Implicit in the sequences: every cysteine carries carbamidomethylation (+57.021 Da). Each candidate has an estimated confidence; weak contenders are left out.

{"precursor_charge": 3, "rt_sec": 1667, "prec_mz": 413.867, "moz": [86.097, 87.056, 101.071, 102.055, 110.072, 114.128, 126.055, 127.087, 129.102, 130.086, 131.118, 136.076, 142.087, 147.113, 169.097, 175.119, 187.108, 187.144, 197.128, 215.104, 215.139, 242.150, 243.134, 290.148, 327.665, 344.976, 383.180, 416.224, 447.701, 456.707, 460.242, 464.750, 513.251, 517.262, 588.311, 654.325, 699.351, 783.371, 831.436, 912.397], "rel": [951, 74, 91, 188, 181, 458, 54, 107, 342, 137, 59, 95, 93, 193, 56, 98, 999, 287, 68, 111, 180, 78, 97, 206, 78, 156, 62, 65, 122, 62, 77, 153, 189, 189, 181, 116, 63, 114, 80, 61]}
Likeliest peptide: DVIEEHGPSEK, very high
Calculated mass: 1238.5779 Da | Share of listed intensity explained: 64% | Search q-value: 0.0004 | Source protein: RNA-binding protein FXR1 (FXR1, P51114) | Location: 568-578 | Protein's organism: Homo sapiens | Stretches of unproven order: D1-V2, P8-E10
Peak assignments: y1 +K at 147.11, y4 +PSE at 460.24, y5 +G at 517.26, y6 +H at 654.33, y6++ at 327.67, y7 +E at 783.37, y8 +E at 912.40, y8++ at 456.71, y9++ +I at 513.25, b2 +DV at 215.10, y1-H2O at 129.10, y1-NH3 at 130.09, y7-H2O++ at 383.18, y8-H2O++ at 447.70, a2 at 187.11, int IE-CO at 215.14, int IE at 243.13, imm L/I at 86.10, imm E at 102.06, imm H at 110.07

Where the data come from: The biological source of the sample is Homo sapiens. The digestion used trypsin. Note that the data were acquired on Q Exactive HF with HCD fragmentation.